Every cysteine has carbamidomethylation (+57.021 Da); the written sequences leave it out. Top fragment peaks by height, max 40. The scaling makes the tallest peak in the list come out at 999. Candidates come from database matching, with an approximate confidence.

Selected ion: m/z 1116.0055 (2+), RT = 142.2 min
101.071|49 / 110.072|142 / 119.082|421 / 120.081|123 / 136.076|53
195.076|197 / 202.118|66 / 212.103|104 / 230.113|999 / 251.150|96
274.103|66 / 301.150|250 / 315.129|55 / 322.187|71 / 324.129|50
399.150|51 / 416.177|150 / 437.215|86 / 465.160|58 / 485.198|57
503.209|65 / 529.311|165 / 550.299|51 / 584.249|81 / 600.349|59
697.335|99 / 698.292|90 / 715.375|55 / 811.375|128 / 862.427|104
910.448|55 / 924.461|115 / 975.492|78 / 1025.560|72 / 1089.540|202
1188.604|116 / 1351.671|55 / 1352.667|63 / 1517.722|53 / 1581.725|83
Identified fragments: 529.311 (y4), 600.349 (y5), 715.375 (y6), 975.492 (y8), 1089.540 (y9), 1188.604 (y10), 1351.671 (y11), 1581.725 (y13), 230.113 (b2), 301.150 (b3), 416.177 (b4), 503.209 (b5), 1517.722 (y13-CH4SO), 212.103 (b2-H2O), 399.150 (b4-NH3), 485.198 (b5-H2O), 202.118 (a2), 251.150 (internal HL), 274.103 (internal ADS), 315.129 (internal QAD), 322.187 (internal AHL), 324.129 (internal DAH), 437.215 (internal DAHL), 465.160 (internal DSFD), 101.071 (Q immonium), 110.072 (H immonium), 120.081 (F immonium), 136.076 (Y immonium), 1352.667 (y11 isotope)
Rank 1: TQADSFDDYVNLM(+15.99)DAHLIF, very high
PTMs: oxidation on M13 | Formula: C99H143N23O34S | Precursor mass error: +3.4 ppm | Intensity explained: 71% | Bonds covered: 12 of 18 | Source protein: Uncharacterized protein (110674428, A0A6I8U5D3) | Residues: 138-156 | Protein's organism: Aedes aegypti | Neutral mass: 2229.996 Da | Residues the ladder does not order: T1-Q2, L12-M13, H16-F19

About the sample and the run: The specimen is from Aedes aegypti aegypti. Sample conditions: material: eggshell from mature ovarian follicles; extract: 6 M guanidine hydrochloride extraction, gel band; time: 4 days after blood meal. Protease for the digest: trypsin. Data acquired on Q Exactive Plus.